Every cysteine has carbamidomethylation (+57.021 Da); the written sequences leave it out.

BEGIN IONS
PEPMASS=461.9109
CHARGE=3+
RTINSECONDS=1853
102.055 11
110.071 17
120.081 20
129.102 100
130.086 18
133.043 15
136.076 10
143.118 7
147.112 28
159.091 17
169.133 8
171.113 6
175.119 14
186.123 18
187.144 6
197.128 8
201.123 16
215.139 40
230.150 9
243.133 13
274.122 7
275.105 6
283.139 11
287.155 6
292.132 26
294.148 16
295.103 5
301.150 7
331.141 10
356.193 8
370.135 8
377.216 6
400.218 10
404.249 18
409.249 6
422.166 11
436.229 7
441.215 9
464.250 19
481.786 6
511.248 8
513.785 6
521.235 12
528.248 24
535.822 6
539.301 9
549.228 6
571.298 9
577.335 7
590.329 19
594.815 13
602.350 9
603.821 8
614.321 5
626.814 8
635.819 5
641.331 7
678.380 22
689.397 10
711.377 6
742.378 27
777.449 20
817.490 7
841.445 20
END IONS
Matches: {"LEDGKVTISFM[+15.9949]K": "firm, 99%"}
PTMs: oxidation on M11; Formula: C61H102N14O20S; Monoisotopic mass: 1382.7116 Da; Precursor mass error: -0.5 ppm; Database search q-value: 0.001; Protein's organism: Homo sapiens
Interpreted peaks: {"147.112": "y1", "294.148": "y2", "441.215": "y3", "528.248": "y4", "641.331": "y5", "742.378": "y6", "841.445": "y7", "513.785": "y9 2+", "571.298": "y10 2+", "635.819": "y11 2+", "243.133": "b2", "129.102": "y1-H2O", "130.086": "y1-NH3", "230.150": "y2-CH4SO", "377.216": "y3-CH4SO", "464.250": "y4-CH4SO", "577.335": "y5-CH4SO", "678.380": "y6-CH4SO", "777.449": "y7-CH4SO", "481.786": "y9-CH4SO 2+", "539.301": "y10-CH4SO 2+", "603.821": "y11-CH4SO 2+", "626.814": "y11-H2O 2+", "215.139": "a2", "301.150": "int(DGK)", "400.218": "int(DGKV)", "102.055": "E immonium", "120.081": "F immonium"}

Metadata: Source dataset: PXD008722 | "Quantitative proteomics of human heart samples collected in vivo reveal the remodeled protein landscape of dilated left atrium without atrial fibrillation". The biological material was derived from Homo sapiens. Recorded for this sample: material: right atrium biopsy; clinical group: mitral valve regurgitation; fraction: 9. Digest: trypsin. Spectra were acquired by HCD fragmentation; the instrument was Q Exactive.